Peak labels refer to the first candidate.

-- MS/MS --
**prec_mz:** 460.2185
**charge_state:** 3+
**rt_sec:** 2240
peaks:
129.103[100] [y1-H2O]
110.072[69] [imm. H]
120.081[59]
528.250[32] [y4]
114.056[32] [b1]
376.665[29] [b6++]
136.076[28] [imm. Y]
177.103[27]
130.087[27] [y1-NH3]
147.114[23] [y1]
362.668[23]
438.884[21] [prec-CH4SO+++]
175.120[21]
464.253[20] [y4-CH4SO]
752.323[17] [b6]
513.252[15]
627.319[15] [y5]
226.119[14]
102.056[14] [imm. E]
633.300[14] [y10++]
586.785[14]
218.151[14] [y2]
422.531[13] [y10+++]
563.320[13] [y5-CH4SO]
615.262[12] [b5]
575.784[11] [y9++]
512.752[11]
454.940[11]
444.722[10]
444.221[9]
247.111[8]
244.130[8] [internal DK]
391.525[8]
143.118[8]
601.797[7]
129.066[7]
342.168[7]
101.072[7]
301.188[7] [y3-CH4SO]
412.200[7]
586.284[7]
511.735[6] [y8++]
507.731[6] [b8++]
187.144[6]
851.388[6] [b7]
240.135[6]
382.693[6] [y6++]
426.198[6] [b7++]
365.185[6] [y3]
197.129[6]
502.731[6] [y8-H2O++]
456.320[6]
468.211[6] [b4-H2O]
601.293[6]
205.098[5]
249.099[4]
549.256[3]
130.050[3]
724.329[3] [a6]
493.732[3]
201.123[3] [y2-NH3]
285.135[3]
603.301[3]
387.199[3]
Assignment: (+42.01)-ADKEEHVYM(+15.99)AK
Probability correct: 99%
PTMs: acetylation on the N-terminus and oxidation on M9
Elemental formula: C59H91N15O21S
Monoisotopic mass: 1377.6235 Da
Error: +7.4 ppm
Matched intensity: 63%
Bond coverage: 9 of 10
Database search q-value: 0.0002
Observed mass: 1377.634 Da
Order taken from the database: none

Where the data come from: Sample species: Nematostella vectensis. Enzymatic digestion was performed using trypsin. Instrument: Q Exactive (fragmentation by HCD).